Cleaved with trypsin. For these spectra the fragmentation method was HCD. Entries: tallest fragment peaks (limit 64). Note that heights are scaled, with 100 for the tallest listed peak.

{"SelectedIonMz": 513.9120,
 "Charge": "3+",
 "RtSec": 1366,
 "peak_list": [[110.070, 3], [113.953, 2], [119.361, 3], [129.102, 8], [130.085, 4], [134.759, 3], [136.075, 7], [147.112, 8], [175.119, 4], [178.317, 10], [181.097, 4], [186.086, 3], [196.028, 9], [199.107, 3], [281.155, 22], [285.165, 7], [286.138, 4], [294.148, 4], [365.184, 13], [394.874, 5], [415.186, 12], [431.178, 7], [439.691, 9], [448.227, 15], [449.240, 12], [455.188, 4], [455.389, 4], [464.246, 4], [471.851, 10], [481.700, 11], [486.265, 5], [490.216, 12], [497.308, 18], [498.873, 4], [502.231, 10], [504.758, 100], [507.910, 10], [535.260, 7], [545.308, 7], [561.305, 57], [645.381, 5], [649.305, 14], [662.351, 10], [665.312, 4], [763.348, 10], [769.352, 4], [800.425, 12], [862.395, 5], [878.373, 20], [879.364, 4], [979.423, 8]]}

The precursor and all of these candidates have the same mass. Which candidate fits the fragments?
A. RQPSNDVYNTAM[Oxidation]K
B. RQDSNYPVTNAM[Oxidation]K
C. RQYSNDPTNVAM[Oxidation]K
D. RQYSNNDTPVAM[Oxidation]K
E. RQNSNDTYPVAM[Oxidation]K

D, that is, RQYSNNDTPVAM[Oxidation]K. Matched b and y ions per candidate: 4 for A, 4 for B, 8 for C, 16 for D and 9 for E.

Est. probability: 0.99
Matched peaks: y_1 at 147.112, y_2 at 294.148, y_3 at 365.184, y_4 at 464.246, y_5 at 561.305, y_5++ at 281.155, y_6 at 662.351, b_2 at 285.165, b_3 at 448.227, b_4 at 535.260, b_5 at 649.305, b_6 at 763.348, b_7 at 878.373, b_7++ at 439.691, b_8 at 979.423, b_8++ at 490.216, y_1-H2O at 129.102, y_1-NH3 at 130.085, y_5-CH4SO at 497.308, b_7-NH3++ at 431.178, b_8-NH3++ at 481.700, p-H2O+++ at 507.910, int(TP-H2O) at 181.097, int(TP) at 199.107, imm Y at 136.075